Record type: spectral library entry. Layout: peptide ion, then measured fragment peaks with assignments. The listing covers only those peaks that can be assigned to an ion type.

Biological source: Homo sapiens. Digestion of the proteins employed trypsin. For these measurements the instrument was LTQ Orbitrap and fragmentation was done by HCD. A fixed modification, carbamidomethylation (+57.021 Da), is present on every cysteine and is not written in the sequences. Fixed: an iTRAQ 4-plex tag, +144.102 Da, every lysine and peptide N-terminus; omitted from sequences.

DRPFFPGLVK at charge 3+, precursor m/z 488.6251
mz: 120.081; int: 350; ion: imm F
mz: 127.087; int: 51; ion: PG-CO internal
mz: 145.109; int: 124; ion: cleaved tag
mz: 155.082; int: 179; ion: PG internal
mz: 260.136; int: 67; ion: b1
mz: 268.166; int: 62; ion: PGL internal
mz: 291.215; int: 987; ion: y1
mz: 329.225; int: 95; ion: y5++
mz: 330.683; int: 96; ion: b4++
mz: 390.283; int: 999; ion: y2
mz: 399.211; int: 175; ion: b2-NH3
mz: 404.217; int: 189; ion: b5++
mz: 416.238; int: 119; ion: b2
mz: 452.744; int: 134; ion: b6++
mz: 481.255; int: 228; ion: b7++
mz: 503.368; int: 282; ion: y3
mz: 537.797; int: 61; ion: b8++
mz: 560.389; int: 687; ion: y4
mz: 602.870; int: 75; ion: y9++
mz: 643.333; int: 144; ion: b4-NH3
mz: 657.442; int: 484; ion: y5
mz: 779.433; int: 220; ion: a5
mz: 807.428; int: 228; ion: b5
mz: 961.502; int: 66; ion: b7
Confidence: high, 99%

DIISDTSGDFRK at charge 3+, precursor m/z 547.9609
mz: 120.081; int: 236; ion: imm F
mz: 145.108; int: 185; ion: cleaved tag
mz: 201.123; int: 62; ion: IS internal
mz: 260.137; int: 430; ion: b1
mz: 291.215; int: 641; ion: y1
mz: 297.696; int: 867; ion: y3++
mz: 304.177; int: 80; ion: FR internal
mz: 345.226; int: 84; ion: a2
mz: 373.221; int: 255; ion: b2
mz: 427.237; int: 64; ion: y6++
mz: 458.311; int: 124; ion: a3
mz: 468.755; int: 85; ion: y7-H2O++
mz: 477.760; int: 999; ion: y7++
mz: 486.304; int: 174; ion: b3
mz: 535.270; int: 70; ion: y8++
mz: 555.327; int: 80; ion: b4-H2O
mz: 577.359; int: 59; ion: y3-NH3
mz: 578.789; int: 210; ion: y9++
mz: 594.385; int: 224; ion: y3
mz: 635.331; int: 321; ion: y10++
mz: 688.363; int: 263; ion: b5
mz: 691.875; int: 168; ion: y11++
Confidence: high, 99%

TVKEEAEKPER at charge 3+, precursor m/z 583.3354
mz: 112.086; int: 256; ion: imm R-NH3
mz: 145.108; int: 554; ion: cleaved tag
mz: 158.092; int: 304; ion: y1-NH3
mz: 175.119; int: 995; ion: y1
mz: 337.209; int: 344; ion: y4++
mz: 401.216; int: 389; ion: y3
mz: 437.249; int: 436; ion: y6++
mz: 438.257; int: 503; ion: b5++
mz: 577.333; int: 645; ion: precursor-H2O+++
mz: 577.667; int: 999; ion: precursor-H2O+++ isotope
mz: 673.413; int: 256; ion: y4
mz: 802.447; int: 411; ion: y5
Confidence: high, 99%

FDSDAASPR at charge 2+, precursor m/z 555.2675
mz: 112.087; int: 53; ion: imm R-NH3
mz: 145.109; int: 185; ion: cleaved tag
mz: 158.092; int: 86; ion: y1-NH3
mz: 175.119; int: 136; ion: y1
mz: 255.145; int: 70; ion: y2-NH3
mz: 272.172; int: 66; ion: y2
mz: 292.177; int: 42; ion: b1
mz: 359.204; int: 64; ion: y3
mz: 407.204; int: 250; ion: b2
mz: 430.241; int: 98; ion: y4
mz: 476.225; int: 61; ion: b3-H2O
mz: 483.267; int: 48; ion: y5-H2O
mz: 494.235; int: 33; ion: b3
mz: 501.277; int: 999; ion: y5
mz: 546.266; int: 79; ion: precursor-H2O++
mz: 591.253; int: 47; ion: b4-H2O
mz: 609.262; int: 472; ion: b4
mz: 616.304; int: 93; ion: y6
mz: 680.300; int: 116; ion: b5
mz: 703.336; int: 419; ion: y7
mz: 751.337; int: 82; ion: b6
mz: 818.363; int: 223; ion: y8
Confidence: high, 99%